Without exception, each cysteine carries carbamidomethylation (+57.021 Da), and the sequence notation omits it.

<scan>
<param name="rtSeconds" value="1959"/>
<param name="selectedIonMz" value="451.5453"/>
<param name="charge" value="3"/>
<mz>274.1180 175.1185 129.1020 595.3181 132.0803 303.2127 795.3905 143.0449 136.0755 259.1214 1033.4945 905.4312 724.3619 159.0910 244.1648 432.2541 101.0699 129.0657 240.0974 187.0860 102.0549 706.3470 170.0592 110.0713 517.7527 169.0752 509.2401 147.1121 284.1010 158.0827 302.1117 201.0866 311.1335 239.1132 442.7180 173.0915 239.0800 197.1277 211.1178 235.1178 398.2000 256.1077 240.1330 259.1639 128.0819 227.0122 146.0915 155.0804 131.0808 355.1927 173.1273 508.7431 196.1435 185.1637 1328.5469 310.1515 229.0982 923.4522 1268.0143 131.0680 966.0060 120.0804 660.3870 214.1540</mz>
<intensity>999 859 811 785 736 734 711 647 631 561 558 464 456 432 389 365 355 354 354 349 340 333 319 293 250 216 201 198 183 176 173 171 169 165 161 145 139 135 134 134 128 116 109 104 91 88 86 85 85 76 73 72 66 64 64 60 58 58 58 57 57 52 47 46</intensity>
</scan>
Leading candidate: DWQQAEYEKR - confident, 99%
PTMs: none
Elemental formula: C59H85N17O20
Monoisotopic mass: 1351.6157 Da
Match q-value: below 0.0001
Order taken from the database: D1-W2
Fragment assignments:
101.0699  imm(Q)
102.0549  imm(E)
136.0755  imm(Y)
159.0910  imm(W)
173.0915  AE-CO internal
175.1185  y(1)
201.0866  AE internal
274.1180  a(2)
284.1010  b(2)-H2O
302.1117  b(2)
303.2127  y(2)
398.2000  y(6)++
432.2541  y(3)
517.7527  y(8)-NH3++
595.3181  y(4)
706.3470  y(5)-H2O
724.3619  y(5)
795.3905  y(6)
905.4312  y(7)-H2O
923.4522  y(7)
1033.4945  y(8)-H2O

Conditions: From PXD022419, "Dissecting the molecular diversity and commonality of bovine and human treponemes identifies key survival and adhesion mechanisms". Sample conditions: material: cell pellet. Proteolysis was carried out with trypsin. MS instrument: Q Exactive.